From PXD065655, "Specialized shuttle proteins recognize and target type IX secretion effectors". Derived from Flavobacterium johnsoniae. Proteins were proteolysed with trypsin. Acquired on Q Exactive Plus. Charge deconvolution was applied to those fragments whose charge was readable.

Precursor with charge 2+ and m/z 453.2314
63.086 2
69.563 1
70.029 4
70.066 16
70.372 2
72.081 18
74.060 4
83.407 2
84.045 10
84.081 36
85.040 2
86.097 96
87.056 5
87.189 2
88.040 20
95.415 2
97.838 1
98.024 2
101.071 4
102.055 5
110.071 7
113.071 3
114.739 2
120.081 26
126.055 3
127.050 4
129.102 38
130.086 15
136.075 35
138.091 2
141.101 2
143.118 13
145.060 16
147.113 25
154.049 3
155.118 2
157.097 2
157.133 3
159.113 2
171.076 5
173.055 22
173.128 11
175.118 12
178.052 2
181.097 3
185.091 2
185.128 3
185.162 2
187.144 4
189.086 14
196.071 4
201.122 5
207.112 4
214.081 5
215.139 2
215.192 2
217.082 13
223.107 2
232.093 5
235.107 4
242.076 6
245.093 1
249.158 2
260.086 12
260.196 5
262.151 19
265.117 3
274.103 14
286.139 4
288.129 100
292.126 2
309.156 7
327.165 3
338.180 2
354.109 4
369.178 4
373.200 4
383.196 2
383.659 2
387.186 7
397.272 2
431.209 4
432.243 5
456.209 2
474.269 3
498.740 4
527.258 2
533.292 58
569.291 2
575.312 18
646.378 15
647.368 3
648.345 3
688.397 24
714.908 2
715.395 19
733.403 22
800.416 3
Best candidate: DGSLTD[Carbamidomethyl]IK [90%]
Modifications: carbamidomethylation on D6
Share of listed intensity explained: 45%
Identified fragments: Imm-T 74.060 | Imm-K-17 84.081 | Imm-L/I 86.097 | a1 88.040 | y1-18 129.102 | y1-17 130.086 | a2 145.060 | y1 147.113 | b2 173.055 | a3 232.093 | b3-18 242.076 | b3 260.086 | y2 260.196 | internal-LTD[Carbamidomethyl]-18 369.178 | internal-LTD[Carbamidomethyl] 387.186 | y3 432.243 | b5-18 456.209 | y4 533.292 | y5 646.378 | y6-18 715.395 | y6 733.403